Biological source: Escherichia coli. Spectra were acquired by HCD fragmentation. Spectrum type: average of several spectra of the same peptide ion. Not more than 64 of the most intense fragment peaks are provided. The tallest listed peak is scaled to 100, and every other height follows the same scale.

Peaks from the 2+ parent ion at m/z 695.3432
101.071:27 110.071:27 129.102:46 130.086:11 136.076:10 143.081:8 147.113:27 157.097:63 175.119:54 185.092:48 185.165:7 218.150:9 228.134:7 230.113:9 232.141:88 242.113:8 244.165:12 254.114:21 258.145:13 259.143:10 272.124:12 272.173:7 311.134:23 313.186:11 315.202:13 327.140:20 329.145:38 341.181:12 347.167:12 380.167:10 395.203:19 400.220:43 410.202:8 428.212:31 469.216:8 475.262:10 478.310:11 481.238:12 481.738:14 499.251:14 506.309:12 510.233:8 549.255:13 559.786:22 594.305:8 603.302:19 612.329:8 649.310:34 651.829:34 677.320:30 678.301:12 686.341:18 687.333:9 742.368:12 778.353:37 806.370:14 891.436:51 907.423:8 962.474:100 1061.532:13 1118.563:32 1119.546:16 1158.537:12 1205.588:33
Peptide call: SPSGVALEC[Propionamide]KDGR
Probability: 99%
PTMs: propionamide on C9 | Matched intensity: 67% | Cleavages seen: 12 of 12 | Protein match: Cytidine deaminase (cdd, P0ABF6) | Position in protein: 209-221 | Species: Escherichia coli | Order taken from the database: none
Peaks accounted for: 157.10 [a2] | 175.12 [y1] | 185.09 [b2] | 228.13 [internal-GVA] | 232.14 [y2] | 242.11 [internal-PSG] | 254.11 [b3-H2O] | 272.12 [b3] | 311.13 [b4-H2O] | 329.15 [b4] | 341.18 [internal-PSGV] | 347.17 [y3] | 400.22 [a5] | 410.20 [b5-H2O] | 428.21 [b5] | 475.26 [y4] | 481.24 [b6-H2O] | 481.74 [y8++] | 499.25 [b6] | 559.79 [y10++] | 603.30 [y11++] | 612.33 [b7] | 649.31 [y5] | 651.83 [y12++] | 686.34 [prec-H2O++] | 778.35 [y6] | 891.44 [y7] | 962.47 [y8] | 1061.53 [y9] | 1118.56 [y10] | 1158.54 [b11] | 1205.59 [y11]